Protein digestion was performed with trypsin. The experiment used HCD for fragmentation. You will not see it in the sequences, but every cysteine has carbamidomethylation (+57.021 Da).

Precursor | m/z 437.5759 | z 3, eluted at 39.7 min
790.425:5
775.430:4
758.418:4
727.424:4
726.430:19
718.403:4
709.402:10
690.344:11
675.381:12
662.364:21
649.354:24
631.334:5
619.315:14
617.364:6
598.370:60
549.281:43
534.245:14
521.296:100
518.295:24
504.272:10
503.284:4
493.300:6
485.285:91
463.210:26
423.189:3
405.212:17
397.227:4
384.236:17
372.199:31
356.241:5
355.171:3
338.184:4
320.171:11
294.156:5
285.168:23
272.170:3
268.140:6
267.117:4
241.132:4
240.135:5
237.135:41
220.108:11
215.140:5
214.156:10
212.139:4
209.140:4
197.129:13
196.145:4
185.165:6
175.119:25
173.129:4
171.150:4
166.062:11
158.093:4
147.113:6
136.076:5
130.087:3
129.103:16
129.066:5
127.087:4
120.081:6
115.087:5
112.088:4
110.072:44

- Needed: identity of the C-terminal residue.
  Residue: arginine (R).

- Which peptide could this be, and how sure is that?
  QRVHQILNM[Oxidation]R
Confidence: 99%

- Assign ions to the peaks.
  110.072: Imm-H
112.088: Imm-R-17
158.093: y1-17
175.119: y1
268.140: b2-17
285.168: b2
356.241: a3
372.199: y3-64
384.236: b3
485.285: y4-64
493.300: a4
503.284: b4-18
504.272: b4-17
521.296: b4
549.281: y4
598.370: y5-64
649.354: b5
662.364: y5
726.430: y6-64
790.425: y6

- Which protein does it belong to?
  Beta-catenin-like protein 1 (CTNNBL1, Q8WYA6), residues 513 to 522.

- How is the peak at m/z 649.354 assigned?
  mz=649.354; ion=b5; description=the first 5 residues (QRVHQ), charge 1+

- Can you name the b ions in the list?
  b2, b3, b4 and b5.